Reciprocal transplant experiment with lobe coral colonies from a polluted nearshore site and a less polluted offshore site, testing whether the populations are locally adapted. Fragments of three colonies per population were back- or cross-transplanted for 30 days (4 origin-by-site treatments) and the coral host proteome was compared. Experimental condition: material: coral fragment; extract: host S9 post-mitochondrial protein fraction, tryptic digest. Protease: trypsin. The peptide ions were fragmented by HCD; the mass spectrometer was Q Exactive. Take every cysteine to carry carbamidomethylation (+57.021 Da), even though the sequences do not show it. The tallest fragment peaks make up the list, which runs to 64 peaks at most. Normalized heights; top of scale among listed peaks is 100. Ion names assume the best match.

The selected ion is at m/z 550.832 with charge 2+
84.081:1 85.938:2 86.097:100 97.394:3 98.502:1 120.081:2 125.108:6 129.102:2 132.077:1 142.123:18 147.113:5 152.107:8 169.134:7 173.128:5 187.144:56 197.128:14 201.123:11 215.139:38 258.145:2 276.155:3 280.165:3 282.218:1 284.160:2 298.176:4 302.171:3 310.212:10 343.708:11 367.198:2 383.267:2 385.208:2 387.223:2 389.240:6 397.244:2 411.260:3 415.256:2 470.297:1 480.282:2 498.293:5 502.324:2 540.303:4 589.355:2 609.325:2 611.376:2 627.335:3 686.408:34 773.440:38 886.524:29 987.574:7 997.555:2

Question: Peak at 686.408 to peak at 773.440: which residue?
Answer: Measured gap 87.032 versus residue mass 87.032: a match to serine (S).

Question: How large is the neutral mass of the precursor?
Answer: Subtract 1.00728 from the m/z and multiply the result by 2: 1099.649 Da.

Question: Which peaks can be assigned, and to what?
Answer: 147.11 [y1 +K], 276.16 [y2 +E], 389.24 [y3 +L], 502.32 [y4 +L], 589.36 [y5 +S], 686.41 [y6 +P], 343.71 [y6^2+], 773.44 [y7 +S], 387.22 [y7^2+], 886.52 [y8 +I], 987.57 [y9 +T], 215.14 [b2 +LT], 415.26 [b4 +IS], 129.10 [y1-H2O], 258.15 [y2-H2O], 197.13 [b2-H2O], 310.21 [b3-H2O], 397.24 [b4-H2O], 187.14 [a2], 173.13 [int. IS-CO], 201.12 [int. IS], 280.17 [int. ISP-H2O], 284.16 [int. TIS-H2O], 298.18 [int. ISP], 302.17 [int. TIS], 385.21 [int. ISPS], 411.26 [int. PSLL], 540.30 [int. PSLLE], 84.08 [K-NH3 immonium], 86.10 [L/I immonium]

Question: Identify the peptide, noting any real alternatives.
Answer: LTISPSLLEK [confident, 99%]

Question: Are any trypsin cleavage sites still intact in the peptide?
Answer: The peptide contains none.

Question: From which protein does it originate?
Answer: Transaldolase (PLOB_00024972, A0ABN8MVQ3), residues 243 to 252.

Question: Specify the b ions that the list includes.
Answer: b2 and b4.